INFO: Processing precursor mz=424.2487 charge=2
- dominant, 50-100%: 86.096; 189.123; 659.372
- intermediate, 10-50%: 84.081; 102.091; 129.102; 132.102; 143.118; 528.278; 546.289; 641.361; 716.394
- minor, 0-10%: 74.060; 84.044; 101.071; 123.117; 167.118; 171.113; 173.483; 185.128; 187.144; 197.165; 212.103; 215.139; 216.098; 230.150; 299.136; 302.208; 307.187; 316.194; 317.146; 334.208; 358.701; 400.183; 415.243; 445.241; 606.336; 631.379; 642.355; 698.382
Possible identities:
* KTSQTIGL, probability 99%
Formula: C36H66N10O13
Theoretical neutral mass: 846.4811 Da
Matched intensity: 82%
Backbone bonds with an ion: 5 of 7
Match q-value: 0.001
Source protein: Leukocyte surface antigen CD53 (CD53, P19397)
Position in protein: 212-219
Taxon: Homo sapiens
Precursor neutral mass: 846.483 Da
Annotation: 132.102: y1 | 189.123: y2 | 302.208: y3 | 230.150: b2 | 445.241: b4 | 546.289: b5 | 659.372: b6 | 716.394: b7 | 358.701: b7(2+) | 171.113: y2-H2O | 528.278: b5-H2O | 641.361: b6-H2O | 698.382: b7-H2O | 631.379: a6 | 415.243: prec-H2O(2+) | 187.144: int TI-CO | 215.139: int TI | 216.098: int SQ | 299.136: int TSQ-H2O | 317.146: int TSQ | 74.060: imm(T) | 84.044: imm(Q-NH3) | 84.081: imm(K-NH3) | 86.096: imm(L/I) | 101.071: imm(Q)

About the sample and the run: The sample comes from Homo sapiens. Sample conditions: run type: fraction series; strain: SK-N-MC expressing HLA-A*02:01; material: cells; health: Ewing sarcoma; treatment: interferon gamma; dose: 100 IU/mL; time: 24 h; extract: HLA class I peptides (bb7.2 immunoprecipitation); fraction: 4. The peptides were analyzed without enzymatic digestion. Instrument: Orbitrap Fusion; fragmentation: HCD.